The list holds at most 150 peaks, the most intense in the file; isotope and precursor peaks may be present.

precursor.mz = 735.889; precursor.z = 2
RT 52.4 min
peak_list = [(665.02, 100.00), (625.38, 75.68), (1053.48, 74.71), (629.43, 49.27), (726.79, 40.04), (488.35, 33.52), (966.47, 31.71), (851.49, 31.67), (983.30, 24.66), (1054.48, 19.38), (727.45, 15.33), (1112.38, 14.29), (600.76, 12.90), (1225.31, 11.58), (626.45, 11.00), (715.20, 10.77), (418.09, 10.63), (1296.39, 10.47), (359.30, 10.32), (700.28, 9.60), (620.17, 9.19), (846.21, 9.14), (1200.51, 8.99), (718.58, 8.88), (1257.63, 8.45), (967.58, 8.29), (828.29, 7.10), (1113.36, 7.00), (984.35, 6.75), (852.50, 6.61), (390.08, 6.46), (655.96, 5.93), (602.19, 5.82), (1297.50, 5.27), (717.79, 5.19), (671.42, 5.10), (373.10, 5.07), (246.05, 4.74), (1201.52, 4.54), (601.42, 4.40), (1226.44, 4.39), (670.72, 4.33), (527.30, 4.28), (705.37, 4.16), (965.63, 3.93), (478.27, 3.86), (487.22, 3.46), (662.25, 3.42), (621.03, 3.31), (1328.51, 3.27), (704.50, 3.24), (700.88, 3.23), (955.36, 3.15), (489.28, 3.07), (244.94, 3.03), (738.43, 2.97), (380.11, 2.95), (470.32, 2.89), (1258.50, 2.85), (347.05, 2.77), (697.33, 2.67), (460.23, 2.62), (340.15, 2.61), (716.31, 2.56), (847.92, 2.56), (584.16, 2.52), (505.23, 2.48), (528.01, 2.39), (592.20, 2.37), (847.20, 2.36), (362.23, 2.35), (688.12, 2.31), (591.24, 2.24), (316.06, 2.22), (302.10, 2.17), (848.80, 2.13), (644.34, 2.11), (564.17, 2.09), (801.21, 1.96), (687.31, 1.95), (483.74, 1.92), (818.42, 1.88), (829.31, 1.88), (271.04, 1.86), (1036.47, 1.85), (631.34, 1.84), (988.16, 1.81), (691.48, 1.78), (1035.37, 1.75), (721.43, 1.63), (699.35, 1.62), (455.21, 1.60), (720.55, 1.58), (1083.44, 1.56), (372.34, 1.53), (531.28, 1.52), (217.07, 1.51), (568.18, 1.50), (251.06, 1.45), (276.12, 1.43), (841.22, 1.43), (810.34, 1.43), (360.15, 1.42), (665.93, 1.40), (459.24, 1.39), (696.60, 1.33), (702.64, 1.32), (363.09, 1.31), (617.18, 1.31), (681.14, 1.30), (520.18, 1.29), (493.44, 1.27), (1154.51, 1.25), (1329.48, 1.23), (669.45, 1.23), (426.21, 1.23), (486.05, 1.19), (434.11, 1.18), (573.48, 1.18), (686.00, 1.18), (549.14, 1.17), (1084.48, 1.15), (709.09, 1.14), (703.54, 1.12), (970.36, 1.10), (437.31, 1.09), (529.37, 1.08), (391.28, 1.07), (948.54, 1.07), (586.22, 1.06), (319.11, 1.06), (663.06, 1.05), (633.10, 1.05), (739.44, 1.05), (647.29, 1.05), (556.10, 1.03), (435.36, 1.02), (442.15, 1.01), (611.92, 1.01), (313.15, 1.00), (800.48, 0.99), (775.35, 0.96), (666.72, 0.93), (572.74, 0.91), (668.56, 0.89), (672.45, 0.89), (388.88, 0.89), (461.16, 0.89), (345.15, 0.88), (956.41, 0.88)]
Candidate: AAAGFSDIIHELAR
Confidence: secure, 99%
Modifications: none
Theoretical neutral mass: 1469.7627 Da
Backbone bonds with an ion: 13 of 13
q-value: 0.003
Neutral mass: 1469.763 Da
Residues whose order the peaks leave open: none
Fragment ions:
246.05 → y2+
359.30 → y3+
360.15 → y3+ iso1
390.08 → a5+
418.09 → b5+
487.22 → b6-H2O+
488.35 → y4+
489.28 → y4+ iso1
505.23 → b6+
527.30 → y9++
600.76 → y10++
602.19 → b7-H2O+
620.17 → b7+
621.03 → b7+ iso1
625.38 → y5+
626.45 → y5+ iso1
629.43 → y11++
665.02 → y12++
700.28 → y13++
715.20 → b8-H2O+
716.31 → b8-H2O+ iso1
726.79 → precursor-H2O++
738.43 → y6+
739.44 → y6+ iso1
828.29 → b9-H2O+
829.31 → b9-H2O+ iso1
846.21 → b9+
847.20 → b9+ iso1
851.49 → y7+
852.50 → y7+ iso1
966.47 → y8+
967.58 → y8+ iso1
983.30 → b10+
984.35 → b10+ iso1
1053.48 → y9+
1054.48 → y9+ iso1
1112.38 → b11+
1113.36 → b11+ iso1
1200.51 → y10+
1201.52 → y10+ iso1
1225.31 → b12+
1226.44 → b12+ iso1
1257.63 → y11+
1258.50 → y11+ iso1
1296.39 → b13+
1297.50 → b13+ iso1
1328.51 → y12+
1329.48 → y12+ iso1

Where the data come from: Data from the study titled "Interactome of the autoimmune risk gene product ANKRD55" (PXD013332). organism=Homo sapiens. Experimental condition: strain: HEK293; material: cells; genotype: overexpression of FLAG-ANKRD55 isoform 001; extract: total protein extract, FLAG immunoprecipitate; method: nanoLC-MS/MS, LTQ Orbitrap XL, DDA CID. Cleaved with trypsin. Fragmentation method: CID. Low-resolution MS/MS; allow 0.5 m/z on fragment masses.